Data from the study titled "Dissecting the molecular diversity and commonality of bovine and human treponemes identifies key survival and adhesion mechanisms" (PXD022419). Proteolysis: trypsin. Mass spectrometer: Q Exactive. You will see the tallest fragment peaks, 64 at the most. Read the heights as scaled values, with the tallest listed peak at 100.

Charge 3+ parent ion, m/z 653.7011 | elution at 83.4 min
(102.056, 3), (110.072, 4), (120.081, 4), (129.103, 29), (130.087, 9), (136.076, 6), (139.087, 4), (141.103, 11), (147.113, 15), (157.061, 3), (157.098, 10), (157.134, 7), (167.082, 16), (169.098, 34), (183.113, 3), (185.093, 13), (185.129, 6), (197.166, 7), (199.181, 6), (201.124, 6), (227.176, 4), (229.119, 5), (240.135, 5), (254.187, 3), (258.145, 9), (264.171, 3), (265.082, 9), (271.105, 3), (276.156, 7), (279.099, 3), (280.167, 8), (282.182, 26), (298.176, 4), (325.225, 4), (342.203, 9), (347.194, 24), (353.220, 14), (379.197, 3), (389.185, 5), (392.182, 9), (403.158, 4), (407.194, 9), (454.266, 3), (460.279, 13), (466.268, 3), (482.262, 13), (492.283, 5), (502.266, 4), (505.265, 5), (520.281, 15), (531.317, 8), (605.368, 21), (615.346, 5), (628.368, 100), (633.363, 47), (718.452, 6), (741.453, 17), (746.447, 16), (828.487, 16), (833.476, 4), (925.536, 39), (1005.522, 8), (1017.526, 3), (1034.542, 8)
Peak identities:
147.113  y1 +K
276.156  y2 +E
347.194  y3 +A
460.279  y4 +I
531.317  y5 +A
628.368  y6 +P
741.453  y7 +L
828.487  y8 +S
925.536  y9 +P
407.194  b3 +KYD
520.281  b4 +L
633.363  b5 +I
746.447  b6 +I
833.476  b7 +S
129.103  y1-H2O
130.087  y1-NH3
258.145  y2-H2O
454.266  y9-H2O^2
389.185  b3-H2O
502.266  b4-H2O
1017.526  b9-NH3
264.171  a2
379.197  a3
492.283  a4
605.368  a5
718.452  a6
141.103  int. PA-CO
157.098  int. PS-CO
157.134  int. AI-CO
167.082  int. PS-H2O
169.098  int. PA
183.113  int. IS-H2O
185.093  int. PS
185.129  int. AI
199.181  int. LI-CO
201.124  int. IS
227.176  int. LI
229.119  int. DL
279.099  int. YD
280.167  int. PSL-H2O
282.182  int. LPA
298.176  int. PSL
342.203  int. DLI
353.220  int. PAIA
392.182  int. YDL
466.268  int. PSLPA
482.262  int. PAIAE
505.265  int. YDLI
102.056  E immonium
136.076  Y immonium
Possible sequences:
* KYDLIISSNPSLPAIAEK (confidence 99%)
Mods: none; Molecular formula: C89H147N21O28; Monoisotopic mass: 1958.0724 Da; Intensity explained: 90%; Protein: ABC transporter substrate-binding protein PnrA-like domain-containing protein (HMPREF9195_01007, A0AA87NMG1); Order not fixed by the main ion series: K1-D3, S8-N9